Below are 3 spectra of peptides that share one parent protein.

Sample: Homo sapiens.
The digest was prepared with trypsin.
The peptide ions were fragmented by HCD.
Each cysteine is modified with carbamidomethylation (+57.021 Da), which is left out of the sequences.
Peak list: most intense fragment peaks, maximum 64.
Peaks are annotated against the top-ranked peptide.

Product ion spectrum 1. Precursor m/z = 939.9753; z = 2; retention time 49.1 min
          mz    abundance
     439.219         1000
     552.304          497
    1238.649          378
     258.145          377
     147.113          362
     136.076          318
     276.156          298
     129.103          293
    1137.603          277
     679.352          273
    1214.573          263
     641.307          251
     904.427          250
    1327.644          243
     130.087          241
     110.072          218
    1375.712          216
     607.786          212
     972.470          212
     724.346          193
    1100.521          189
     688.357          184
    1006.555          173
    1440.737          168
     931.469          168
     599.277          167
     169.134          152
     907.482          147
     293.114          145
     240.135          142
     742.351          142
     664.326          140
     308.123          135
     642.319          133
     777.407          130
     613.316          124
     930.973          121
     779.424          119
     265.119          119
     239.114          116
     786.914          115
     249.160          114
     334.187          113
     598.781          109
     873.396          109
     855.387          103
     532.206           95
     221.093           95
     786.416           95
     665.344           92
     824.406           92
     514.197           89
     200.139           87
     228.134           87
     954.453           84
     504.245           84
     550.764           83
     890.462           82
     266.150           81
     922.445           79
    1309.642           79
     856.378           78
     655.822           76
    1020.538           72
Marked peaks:
m/z 147.11: y1+
m/z 276.16: y2+
m/z 439.22: y3+
m/z 552.30: y4+
m/z 779.42: y6+
m/z 907.48: y7+
m/z 1006.56: y8+
m/z 1137.60: y9+
m/z 1238.65: y10+
m/z 1375.71: y11+
m/z 688.36: y11++
m/z 786.42: y13++
m/z 221.09: b2+
m/z 308.12: b3+
m/z 504.25: b5+
m/z 641.31: b6+
m/z 742.35: b7+
m/z 873.40: b8+
m/z 972.47: b9+
m/z 1100.52: b10+
m/z 550.76: b10++
m/z 1214.57: b11+
m/z 607.79: b11++
m/z 1327.64: b12+
m/z 664.33: b12++
m/z 1440.74: b13+
m/z 129.10: y1-H2O+
m/z 130.09: y1-NH3+
m/z 258.15: y2-H2O+
m/z 890.46: y7-NH3+
m/z 679.35: y11-H2O++
m/z 777.41: y13-H2O++
m/z 724.35: b7-H2O+
m/z 855.39: b8-H2O+
m/z 954.45: b9-H2O+
m/z 598.78: b11-H2O++
m/z 599.28: b11-NH3++
m/z 1309.64: b12-H2O+
m/z 655.82: b12-NH3++
m/z 930.97: p-H2O++
m/z 931.47: p-NH3++
m/z 200.14: internal VQ-CO
m/z 228.13: internal VQ
m/z 239.11: internal HT
m/z 265.12: internal YE-CO
m/z 293.11: internal YE
m/z 334.19: internal PVH
m/z 665.34: internal PVHTMV
m/z 110.07: immonium H
m/z 136.08: immonium Y
m/z 786.91: y13++ iso1
Call: YGSPVHTMVQNIIYEK (confident)

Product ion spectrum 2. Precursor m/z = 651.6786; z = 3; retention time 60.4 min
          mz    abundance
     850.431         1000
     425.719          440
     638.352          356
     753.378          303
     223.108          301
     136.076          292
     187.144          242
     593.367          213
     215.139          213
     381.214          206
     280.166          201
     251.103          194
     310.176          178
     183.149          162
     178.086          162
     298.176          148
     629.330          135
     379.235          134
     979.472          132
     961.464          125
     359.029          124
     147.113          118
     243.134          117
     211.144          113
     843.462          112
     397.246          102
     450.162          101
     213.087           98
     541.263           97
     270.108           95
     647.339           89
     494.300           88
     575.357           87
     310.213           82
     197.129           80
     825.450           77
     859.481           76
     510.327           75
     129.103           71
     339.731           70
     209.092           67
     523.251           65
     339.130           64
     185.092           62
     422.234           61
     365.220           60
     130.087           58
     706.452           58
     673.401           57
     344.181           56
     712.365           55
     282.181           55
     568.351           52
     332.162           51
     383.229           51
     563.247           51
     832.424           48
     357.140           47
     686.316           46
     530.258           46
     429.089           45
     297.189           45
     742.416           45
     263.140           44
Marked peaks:
m/z 147.11: y1+
m/z 310.18: y2+
m/z 381.21: y3+
m/z 494.30: y4+
m/z 638.35: y6+
m/z 753.38: y7+
m/z 850.43: y8+
m/z 425.72: y8++
m/z 979.47: y9+
m/z 251.10: b2+
m/z 647.34: b6+
m/z 129.10: y1-H2O+
m/z 130.09: y1-NH3+
m/z 832.42: y8-H2O+
m/z 961.46: y9-H2O+
m/z 530.26: b5-H2O+
m/z 629.33: b6-H2O+
m/z 742.42: b7-H2O+
m/z 843.46: b8-H2O+
m/z 223.11: a2+
m/z 183.15: internal PL-CO
m/z 185.09: internal SP
m/z 187.14: internal LT-CO
m/z 197.13: internal LT-H2O
m/z 211.14: internal PL
m/z 213.09: internal PD
m/z 215.14: internal LT
m/z 243.13: internal IE
m/z 270.11: internal PDG
m/z 280.17: internal SPL-H2O
m/z 298.18: internal SPL
m/z 344.18: internal TIE
m/z 357.14: internal PDGS
m/z 397.25: internal PLSV
m/z 510.33: internal PLSVL
m/z 541.26: internal PDGSIA
m/z 136.08: immonium Y
Call: YSPLSVLTIEPDGSIAYK (confident)

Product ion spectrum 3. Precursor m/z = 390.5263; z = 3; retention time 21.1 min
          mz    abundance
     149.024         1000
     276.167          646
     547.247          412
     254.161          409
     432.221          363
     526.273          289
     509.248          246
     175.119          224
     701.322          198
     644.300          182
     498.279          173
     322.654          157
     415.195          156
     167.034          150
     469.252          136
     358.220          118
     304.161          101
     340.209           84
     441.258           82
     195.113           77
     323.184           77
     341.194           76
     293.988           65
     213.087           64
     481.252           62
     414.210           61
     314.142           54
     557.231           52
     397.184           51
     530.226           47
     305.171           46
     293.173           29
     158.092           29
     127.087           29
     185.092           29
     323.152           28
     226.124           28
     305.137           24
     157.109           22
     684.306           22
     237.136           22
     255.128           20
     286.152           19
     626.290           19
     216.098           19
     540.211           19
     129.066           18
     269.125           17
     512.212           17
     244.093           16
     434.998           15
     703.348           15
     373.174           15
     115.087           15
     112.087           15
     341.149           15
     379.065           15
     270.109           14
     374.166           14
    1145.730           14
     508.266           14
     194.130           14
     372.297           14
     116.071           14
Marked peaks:
m/z 175.12: y1+
m/z 304.16: y2+
m/z 432.22: y3+
m/z 547.25: y4+
m/z 644.30: y5+
m/z 322.65: y5++
m/z 701.32: y6+
m/z 415.20: y7++
m/z 254.16: b2+
m/z 341.19: b3+
m/z 469.25: b4+
m/z 526.27: b5+
m/z 157.11: y1-H2O+
m/z 158.09: y1-NH3+
m/z 286.15: y2-H2O+
m/z 414.21: y3-H2O+
m/z 530.23: y4-NH3+
m/z 626.29: y5-H2O+
m/z 314.14: y5-NH3++
m/z 237.14: b2-NH3+
m/z 323.18: b3-H2O+
m/z 226.12: b4-H2O++
m/z 508.27: b5-H2O+
m/z 509.25: b5-NH3+
m/z 255.13: b5-NH3++
m/z 441.26: a4+
m/z 498.28: a5+
m/z 185.09: internal PS
m/z 213.09: internal PD
m/z 216.10: internal SQ
m/z 244.09: internal DQ
m/z 270.11: internal GPD
m/z 112.09: immonium R-NH3
Call: RPSQGPDQER (confident)

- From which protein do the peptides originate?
  Growth/differentiation factor 9 (GDF9, O60383).

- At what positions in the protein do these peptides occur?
  RPSQGPDQER (286-295), YGSPVHTMVQNIIYEK (394-409), YSPLSVLTIEPDGSIAYK (424-441).

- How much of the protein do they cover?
  Coverage = 44/454 residues = 10%.